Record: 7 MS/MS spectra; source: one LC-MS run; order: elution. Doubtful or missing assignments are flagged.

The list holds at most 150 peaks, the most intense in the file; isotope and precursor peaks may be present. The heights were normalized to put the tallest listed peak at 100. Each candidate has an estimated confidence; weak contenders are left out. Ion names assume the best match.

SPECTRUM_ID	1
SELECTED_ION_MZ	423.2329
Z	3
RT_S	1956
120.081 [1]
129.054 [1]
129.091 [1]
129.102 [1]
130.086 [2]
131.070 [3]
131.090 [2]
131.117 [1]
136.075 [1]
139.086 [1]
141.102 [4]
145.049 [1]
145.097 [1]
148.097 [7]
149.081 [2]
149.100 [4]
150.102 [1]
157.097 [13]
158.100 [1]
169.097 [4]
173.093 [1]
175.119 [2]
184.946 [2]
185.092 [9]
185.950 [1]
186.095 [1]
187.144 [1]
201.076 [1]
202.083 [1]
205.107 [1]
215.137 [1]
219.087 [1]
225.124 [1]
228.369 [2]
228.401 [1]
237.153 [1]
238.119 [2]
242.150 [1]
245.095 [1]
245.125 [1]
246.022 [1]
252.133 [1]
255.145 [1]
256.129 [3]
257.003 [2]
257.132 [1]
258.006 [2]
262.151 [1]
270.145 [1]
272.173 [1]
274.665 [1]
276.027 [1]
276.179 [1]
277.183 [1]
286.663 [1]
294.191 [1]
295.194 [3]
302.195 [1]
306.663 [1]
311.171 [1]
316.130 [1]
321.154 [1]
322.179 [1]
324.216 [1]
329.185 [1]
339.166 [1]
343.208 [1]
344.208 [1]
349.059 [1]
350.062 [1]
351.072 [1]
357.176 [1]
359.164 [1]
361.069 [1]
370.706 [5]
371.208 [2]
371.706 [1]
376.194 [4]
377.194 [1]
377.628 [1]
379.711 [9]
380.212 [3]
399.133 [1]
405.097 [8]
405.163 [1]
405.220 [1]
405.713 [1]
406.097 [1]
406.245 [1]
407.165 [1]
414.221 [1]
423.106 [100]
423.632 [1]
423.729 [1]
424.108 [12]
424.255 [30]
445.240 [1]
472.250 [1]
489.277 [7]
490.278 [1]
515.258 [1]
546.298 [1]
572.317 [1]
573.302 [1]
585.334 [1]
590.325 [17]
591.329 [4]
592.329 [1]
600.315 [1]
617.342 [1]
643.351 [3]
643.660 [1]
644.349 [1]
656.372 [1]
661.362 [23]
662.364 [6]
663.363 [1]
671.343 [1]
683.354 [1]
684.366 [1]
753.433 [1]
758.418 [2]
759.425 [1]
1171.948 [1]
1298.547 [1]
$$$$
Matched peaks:
y1 +R 175.119
y2 +P 272.173
y3 +A 343.208
y4 +E 472.250
y5 +L 585.334
y6 +A 656.372
y7 +P 753.433
b5 515.258
b6++ +P 306.663
b7 +A 683.354
y2-NH3 255.145
y3 iso1 344.208
Top hit: KAPM(+15.99)APALEAPR
Confidence: 90%
Mods: oxidation on M4 | Share of listed intensity explained: 2%

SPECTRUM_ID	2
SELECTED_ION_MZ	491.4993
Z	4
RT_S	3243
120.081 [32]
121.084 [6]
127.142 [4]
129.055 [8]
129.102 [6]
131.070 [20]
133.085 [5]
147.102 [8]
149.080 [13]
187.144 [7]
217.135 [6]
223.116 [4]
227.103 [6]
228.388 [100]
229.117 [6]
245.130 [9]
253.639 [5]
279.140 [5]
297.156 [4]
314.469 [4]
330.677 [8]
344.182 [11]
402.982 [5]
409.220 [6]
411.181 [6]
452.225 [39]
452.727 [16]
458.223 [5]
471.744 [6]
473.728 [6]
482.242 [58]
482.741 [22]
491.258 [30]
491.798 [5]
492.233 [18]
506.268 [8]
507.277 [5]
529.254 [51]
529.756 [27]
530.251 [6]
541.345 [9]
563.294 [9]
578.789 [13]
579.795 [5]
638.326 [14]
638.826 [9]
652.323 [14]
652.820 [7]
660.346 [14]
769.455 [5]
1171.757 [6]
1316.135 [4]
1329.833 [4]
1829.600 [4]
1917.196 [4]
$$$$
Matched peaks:
y3 +SFR 409.220
y4 +P 506.268
y4++ 253.639
y5 +G 563.294
y6 +P 660.346
y6++ 330.677
b9++ 471.744
b10++ +D 529.254
b11++ +V 578.789
b12++ +F 652.323
y4-NH3++ 245.130
F immonium 120.081
F immonium iso1 121.084
b10++ iso1 529.756
b12++ iso1 652.820
Top hit: DAGREGLRSDVFPGPSFR
Confidence: 90%
Mods: none | Share of listed intensity explained: 30%

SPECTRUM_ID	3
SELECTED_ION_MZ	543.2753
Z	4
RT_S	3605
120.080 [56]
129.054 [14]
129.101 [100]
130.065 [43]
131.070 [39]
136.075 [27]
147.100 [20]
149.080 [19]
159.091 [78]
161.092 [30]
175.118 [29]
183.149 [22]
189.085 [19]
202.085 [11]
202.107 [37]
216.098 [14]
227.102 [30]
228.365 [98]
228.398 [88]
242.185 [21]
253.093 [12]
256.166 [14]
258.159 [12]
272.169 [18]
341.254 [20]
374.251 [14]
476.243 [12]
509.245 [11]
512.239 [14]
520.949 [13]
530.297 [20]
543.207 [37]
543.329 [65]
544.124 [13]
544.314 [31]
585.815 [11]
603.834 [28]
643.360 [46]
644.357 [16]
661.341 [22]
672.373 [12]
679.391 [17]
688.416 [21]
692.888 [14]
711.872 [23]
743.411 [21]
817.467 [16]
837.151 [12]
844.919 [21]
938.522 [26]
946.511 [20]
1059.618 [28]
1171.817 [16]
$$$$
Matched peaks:
y1 +R 175.118
y3 +AK 374.251
y5 +WK 688.416
y6 +E 817.467
y7 +E 946.511
y8++ +L 530.297
y9++ +F 603.834
y10++ +D 661.341
y11++ +T 711.872
b2 +TS 189.085
a2 161.092
F immonium 120.080
W immonium 159.091
Top hit: TSSGLGGSTTDFLEEWKAKR
Confidence: 99%
Mods: none | Share of listed intensity explained: 26%

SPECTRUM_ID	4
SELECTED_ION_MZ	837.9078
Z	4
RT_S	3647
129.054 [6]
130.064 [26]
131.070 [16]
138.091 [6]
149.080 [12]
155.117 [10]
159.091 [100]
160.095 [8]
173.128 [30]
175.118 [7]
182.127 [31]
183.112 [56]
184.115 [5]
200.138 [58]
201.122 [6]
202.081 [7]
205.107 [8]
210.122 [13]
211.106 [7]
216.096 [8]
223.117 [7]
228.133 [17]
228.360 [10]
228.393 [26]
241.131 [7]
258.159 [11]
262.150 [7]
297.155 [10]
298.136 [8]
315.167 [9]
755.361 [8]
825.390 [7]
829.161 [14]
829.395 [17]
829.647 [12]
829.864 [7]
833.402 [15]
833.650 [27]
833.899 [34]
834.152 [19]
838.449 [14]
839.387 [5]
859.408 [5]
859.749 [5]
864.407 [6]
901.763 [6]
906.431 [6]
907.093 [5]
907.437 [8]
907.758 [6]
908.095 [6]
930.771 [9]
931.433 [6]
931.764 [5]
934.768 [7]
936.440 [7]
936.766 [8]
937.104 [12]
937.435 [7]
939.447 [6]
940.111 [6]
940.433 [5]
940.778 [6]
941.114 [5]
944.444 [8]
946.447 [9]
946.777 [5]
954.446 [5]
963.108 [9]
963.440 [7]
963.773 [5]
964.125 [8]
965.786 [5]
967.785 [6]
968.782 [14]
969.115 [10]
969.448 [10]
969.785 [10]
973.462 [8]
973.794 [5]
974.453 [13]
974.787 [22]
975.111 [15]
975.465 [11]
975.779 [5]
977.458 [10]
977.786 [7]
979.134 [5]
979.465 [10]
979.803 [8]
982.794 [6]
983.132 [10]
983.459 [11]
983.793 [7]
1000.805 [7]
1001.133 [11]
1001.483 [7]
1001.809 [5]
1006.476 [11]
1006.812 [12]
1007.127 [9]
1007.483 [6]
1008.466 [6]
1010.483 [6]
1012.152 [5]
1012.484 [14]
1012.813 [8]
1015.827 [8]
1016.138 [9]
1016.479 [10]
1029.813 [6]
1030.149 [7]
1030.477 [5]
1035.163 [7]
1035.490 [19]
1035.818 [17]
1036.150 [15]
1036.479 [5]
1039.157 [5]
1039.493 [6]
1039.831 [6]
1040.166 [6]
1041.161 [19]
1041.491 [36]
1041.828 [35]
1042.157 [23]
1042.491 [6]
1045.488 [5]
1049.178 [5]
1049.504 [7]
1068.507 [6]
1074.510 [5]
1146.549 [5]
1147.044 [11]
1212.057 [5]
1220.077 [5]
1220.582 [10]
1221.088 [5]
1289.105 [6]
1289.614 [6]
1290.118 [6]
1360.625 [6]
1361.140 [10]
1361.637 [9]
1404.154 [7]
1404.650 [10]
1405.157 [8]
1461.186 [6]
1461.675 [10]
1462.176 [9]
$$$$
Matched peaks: none made
Top hit: unknown

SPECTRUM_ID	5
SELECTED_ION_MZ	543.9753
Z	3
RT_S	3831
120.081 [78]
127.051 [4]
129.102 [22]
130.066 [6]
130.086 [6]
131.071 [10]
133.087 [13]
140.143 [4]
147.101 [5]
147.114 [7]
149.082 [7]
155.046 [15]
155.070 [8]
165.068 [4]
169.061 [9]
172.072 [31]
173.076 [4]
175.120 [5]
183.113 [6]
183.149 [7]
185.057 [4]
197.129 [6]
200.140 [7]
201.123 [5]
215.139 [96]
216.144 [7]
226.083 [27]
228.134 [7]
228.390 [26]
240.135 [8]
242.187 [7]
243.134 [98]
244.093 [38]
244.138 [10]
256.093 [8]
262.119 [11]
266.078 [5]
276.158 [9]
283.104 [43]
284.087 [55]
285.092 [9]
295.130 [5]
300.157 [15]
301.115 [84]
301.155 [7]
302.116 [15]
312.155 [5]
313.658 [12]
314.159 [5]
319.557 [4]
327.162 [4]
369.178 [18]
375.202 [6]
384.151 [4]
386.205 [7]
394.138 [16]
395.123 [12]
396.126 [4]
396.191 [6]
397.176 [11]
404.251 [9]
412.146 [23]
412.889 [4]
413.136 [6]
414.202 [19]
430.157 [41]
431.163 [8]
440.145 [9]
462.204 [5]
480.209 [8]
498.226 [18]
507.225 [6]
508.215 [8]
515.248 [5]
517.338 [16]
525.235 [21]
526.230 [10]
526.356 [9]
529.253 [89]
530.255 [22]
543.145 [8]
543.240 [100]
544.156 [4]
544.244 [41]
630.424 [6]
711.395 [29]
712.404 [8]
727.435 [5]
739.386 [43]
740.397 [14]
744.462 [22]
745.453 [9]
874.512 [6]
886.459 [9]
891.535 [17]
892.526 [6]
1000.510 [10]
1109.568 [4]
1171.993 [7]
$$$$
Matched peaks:
y1 +K 147.114
y2 +E 276.158
y3 +K 404.251
y4 +L 517.338
y5 +I 630.424
y6 +N 744.462
y7 +F 891.535
b4 529.253
b5++ +P 313.658
b6 +I 739.386
b7 +F 886.459
b8 +N 1000.510
y1-H2O 129.102
y1-NH3 130.086
y2-NH3++ 130.066
y6-NH3 727.435
y7-NH3 874.512
a6 711.395
internal IFN 375.202
F immonium 120.081
b5++ iso1 314.159
b4 iso1 530.255
a6 iso1 712.404
Top hit: REWGPIFNILKEK
Confidence: 99%
Mods: none | Share of listed intensity explained: 27%

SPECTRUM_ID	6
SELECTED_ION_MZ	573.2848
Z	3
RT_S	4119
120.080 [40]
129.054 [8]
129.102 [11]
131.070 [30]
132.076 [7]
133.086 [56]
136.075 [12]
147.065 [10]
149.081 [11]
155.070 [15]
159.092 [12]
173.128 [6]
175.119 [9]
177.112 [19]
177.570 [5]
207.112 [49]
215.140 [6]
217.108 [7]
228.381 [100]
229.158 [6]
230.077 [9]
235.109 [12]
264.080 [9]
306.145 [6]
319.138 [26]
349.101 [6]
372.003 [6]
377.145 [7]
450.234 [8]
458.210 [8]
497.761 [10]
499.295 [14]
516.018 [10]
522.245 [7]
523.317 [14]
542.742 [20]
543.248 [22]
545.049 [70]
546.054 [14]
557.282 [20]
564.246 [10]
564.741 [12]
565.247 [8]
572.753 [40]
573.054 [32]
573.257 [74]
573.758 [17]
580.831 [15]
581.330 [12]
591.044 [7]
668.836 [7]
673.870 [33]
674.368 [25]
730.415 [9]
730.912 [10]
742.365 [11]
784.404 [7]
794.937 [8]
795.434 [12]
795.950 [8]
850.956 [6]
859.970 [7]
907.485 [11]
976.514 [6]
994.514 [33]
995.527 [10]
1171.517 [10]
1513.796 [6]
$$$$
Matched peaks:
y1 +R 175.119
y4 +TSS 450.234
y8 907.485
y9 +S 994.514
y9++ 497.761
y12++ +DNI 668.836
y13++ +F 742.365
b2 +SF 235.109
y4-NH3++ 217.108
y9-H2O 976.514
a2 207.112
internal FDN 377.145
F immonium 120.080
Top hit: SFFDNISSELKTSSR
Confidence: 90%
Mods: none | Share of listed intensity explained: 18%

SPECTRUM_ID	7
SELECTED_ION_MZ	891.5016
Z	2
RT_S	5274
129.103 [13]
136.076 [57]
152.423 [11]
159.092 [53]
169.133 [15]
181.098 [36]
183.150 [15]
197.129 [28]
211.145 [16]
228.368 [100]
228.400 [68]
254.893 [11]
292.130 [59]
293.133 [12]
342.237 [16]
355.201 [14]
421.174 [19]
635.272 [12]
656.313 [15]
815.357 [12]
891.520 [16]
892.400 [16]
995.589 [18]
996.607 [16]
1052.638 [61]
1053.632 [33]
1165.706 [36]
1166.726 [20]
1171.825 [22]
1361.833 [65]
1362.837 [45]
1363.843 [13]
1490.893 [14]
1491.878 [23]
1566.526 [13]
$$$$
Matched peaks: none made
Top hit: unassigned

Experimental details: Species listed for the study: Homo sapiens and Mus musculus. Recorded for this sample: material: differentiated dopaminergic neurons. The proteins underwent trypsin digestion. Peptides were fragmented with HCD and the spectra were recorded on Orbitrap Exploris 480.